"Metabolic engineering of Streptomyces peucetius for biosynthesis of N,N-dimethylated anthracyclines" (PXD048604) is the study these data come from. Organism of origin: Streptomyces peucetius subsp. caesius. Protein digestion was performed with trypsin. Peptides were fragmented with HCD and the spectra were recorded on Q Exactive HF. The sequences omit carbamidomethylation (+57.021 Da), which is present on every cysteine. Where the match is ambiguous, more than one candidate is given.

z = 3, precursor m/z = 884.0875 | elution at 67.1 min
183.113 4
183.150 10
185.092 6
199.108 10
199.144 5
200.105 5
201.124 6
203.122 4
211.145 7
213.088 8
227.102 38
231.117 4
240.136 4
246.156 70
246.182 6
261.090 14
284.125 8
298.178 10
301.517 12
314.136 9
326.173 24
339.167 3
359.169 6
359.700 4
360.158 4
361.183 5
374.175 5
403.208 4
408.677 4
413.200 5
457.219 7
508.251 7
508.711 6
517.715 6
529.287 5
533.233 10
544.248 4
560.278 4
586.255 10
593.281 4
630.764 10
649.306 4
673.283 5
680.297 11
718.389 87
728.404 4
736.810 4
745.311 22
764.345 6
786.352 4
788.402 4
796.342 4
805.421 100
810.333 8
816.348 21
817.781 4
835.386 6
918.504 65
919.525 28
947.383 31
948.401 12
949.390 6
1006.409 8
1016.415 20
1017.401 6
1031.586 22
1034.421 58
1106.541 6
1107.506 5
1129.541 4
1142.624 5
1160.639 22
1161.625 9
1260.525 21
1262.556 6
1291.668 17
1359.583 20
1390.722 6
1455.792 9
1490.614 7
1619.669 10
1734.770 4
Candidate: RSDSSPDAMSPEVMELLSPLFDAR
Certainty: very high, 99%
Modifications: none
Cleavages seen: 16 of 23
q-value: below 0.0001
Source protein: Tyrosine-protein phosphatase (OGH68_32885, A0ABY6IFI8)
Residues: 203-226
Protein's organism: Streptomyces peucetius
Measured neutral mass: 2649.241 Da
Peaks accounted for: int(LS-18) = 183.113, int(PL-28) = 183.150, int(SP) = 185.092, int(PE-28) = 199.108, int(LS) = 201.124, int(VM-28) = 203.122, int(PL) = 211.145, int(PD) = 213.088, int(PE) = 227.102, int(VM) = 231.117, y2 = 246.156, int(ME) = 261.090, int(PDA) = 284.125, int(LSP) = 298.178, int(SPE) = 314.136, int(PEV) = 326.173, b3 = 359.169, y6^2 = 359.700, int(EVM) = 360.158, y3 = 361.183, int(MEL) = 374.175, y7^2 = 403.208, b8^2 = 408.677, int(SPEV) = 413.200, y4 = 508.251, b10-18^2 = 508.711, b10^2 = 517.715, b5 = 533.233, int(PEVME) = 586.255, b12^2 = 630.764, b13^2 = 680.297, y6 = 718.389, b14-18^2 = 736.810, b7 = 745.311, y7-17 = 788.402, y7 = 805.421, b15^2 = 810.333, b8 = 816.348, y8 = 918.504, b9 = 947.383, b10-18 = 1016.415, b10-17 = 1017.401, y9 = 1031.586, b10 = 1034.421, y10-18 = 1142.624, y10 = 1160.639, b12 = 1260.525, y11 = 1291.668, b13 = 1359.583, y12 = 1390.722, b14 = 1490.614, b15 = 1619.669